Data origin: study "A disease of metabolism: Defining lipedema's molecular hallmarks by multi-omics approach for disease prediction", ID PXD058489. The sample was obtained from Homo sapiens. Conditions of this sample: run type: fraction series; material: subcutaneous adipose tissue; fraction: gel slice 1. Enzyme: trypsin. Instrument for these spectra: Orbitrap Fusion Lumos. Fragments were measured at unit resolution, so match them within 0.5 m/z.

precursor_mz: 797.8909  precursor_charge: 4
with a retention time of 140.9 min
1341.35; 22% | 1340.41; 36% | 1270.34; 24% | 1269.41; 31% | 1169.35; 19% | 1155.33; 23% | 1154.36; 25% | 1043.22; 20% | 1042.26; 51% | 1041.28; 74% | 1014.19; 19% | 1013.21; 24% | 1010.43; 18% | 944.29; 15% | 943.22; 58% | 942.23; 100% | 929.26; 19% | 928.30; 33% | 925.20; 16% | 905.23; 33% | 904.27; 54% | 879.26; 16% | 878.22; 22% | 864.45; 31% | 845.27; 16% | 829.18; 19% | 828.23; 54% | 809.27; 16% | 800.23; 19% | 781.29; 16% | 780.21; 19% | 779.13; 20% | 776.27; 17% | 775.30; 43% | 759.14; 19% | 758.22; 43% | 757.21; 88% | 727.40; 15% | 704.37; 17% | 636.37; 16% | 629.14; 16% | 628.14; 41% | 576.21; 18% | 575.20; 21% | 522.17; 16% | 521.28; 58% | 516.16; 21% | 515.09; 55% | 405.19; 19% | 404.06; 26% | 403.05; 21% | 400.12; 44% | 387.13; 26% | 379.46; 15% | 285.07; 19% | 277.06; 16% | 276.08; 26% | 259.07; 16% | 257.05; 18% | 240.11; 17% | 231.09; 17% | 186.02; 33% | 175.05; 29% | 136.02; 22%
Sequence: RQN[Deamidated]DLEANVQFQQYLADLHEAETWIR (95%) or RQ[Deamidated]NDLEANVQFQQYLADLHEAETWIR (5%)
Theoretical neutral mass: 3187.5323 Da; Precursor mass error: +0.7 ppm; Matched intensity: 63%; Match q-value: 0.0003; Source protein: Spectrin alpha chain, erythrocytic 1 (SPTA1, P02549); Protein's organism: Homo sapiens; Observed mass: 3187.534 Da
Assigned peaks under the best match: 175.05 y1 | 575.20 y4 | 775.30 y6 | 904.27 y7 | 1154.36 y9 | 1269.41 y10 | 1340.41 y11 | 727.40 y12^2 | 809.27 y13^2 | 1010.43 y16^2 | 285.07 b2 | 400.12 b3 | 515.09 b4 | 628.14 b5 | 757.21 b6 | 828.23 b7 | 942.23 b8 | 1169.35 b10 | 257.05 a2 | 521.28 b9^2 or y8^2 | 925.20 b8-NH3 or b15^2 | 1041.28 b9 or y8 | 136.02 imm. Y | 516.16 b4 13C | 629.14 b5 13C | 758.22 b6 13C | 776.27 y6 13C | 829.18 b7 13C | 905.23 y7 13C | 943.22 b8 13C | 1270.34 y10 13C | 1341.35 y11 13C